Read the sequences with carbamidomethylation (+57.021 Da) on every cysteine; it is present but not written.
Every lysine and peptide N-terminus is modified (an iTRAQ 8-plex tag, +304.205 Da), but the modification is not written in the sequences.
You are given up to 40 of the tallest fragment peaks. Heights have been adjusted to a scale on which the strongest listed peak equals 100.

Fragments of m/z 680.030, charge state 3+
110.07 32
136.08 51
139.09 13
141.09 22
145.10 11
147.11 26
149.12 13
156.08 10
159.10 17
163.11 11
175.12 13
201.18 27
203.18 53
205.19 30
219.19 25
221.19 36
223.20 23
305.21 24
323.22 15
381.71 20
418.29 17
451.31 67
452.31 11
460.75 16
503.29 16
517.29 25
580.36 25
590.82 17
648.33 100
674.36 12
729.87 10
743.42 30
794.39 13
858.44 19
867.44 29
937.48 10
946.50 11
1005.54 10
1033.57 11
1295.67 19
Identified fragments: y1 +K = 451.31; y2 +E = 580.36; y3 +Y = 743.42; y4 +D = 858.44; b3²⁺ +WRD = 381.71; b5²⁺ +GT = 460.75; b6 +L = 1033.57; b6²⁺ = 517.29; b7²⁺ +F = 590.82; b8 +D = 1295.67; b8²⁺ = 648.33; b9²⁺ +Y = 729.87; b10²⁺ +E = 794.39; prec-NH3³⁺ = 674.36; immonium Y = 136.08
Proposed peptide: WRDGTLFDYEK
Conf.: 99%
Competing matches: none
Modified residues: only the fixed ones
Backbone bonds with an ion: 7 of 10
Organism: Penaeus vannamei
Measured neutral mass: 2037.068 Da
Stretches of unproven order: W1-D3, G4-T5

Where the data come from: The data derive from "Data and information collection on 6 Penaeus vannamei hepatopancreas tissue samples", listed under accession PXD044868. The biological material was derived from Penaeus vannamei. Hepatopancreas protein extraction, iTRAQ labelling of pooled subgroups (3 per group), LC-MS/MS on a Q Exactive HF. For digestion, trypsin was used. Mass spectrometer: Q Exactive HF.